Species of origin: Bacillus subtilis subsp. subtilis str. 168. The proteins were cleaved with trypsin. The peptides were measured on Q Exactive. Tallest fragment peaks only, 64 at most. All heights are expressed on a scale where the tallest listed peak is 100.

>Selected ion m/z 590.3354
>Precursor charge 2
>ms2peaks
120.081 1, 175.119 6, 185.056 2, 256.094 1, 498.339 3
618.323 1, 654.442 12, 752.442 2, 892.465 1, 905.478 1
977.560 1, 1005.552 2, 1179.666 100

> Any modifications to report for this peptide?
Yes. Modification list: cyclisation to pyroglutamate on the N-terminus.

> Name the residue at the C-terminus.
R, that is, arginine.

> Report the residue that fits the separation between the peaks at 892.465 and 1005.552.
Observed 113.087, residue mass 113.084, matched to leucine or isoleucine (L/I).

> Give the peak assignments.
175.119	y_1
498.339	y_4
654.442	y_5
752.442	y_6-17
892.465	b_7
977.560	a_8
1005.552	b_8
1179.666	parent

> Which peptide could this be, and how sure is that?
[Gln->pyro-Glu]-QWIDRPLIR
Conf.: confident

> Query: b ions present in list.
b7 and b8.

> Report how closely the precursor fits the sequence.
Against the calculated m/z of 590.3353, the error is +0.2 ppm.

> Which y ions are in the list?
y1, y4 and y5.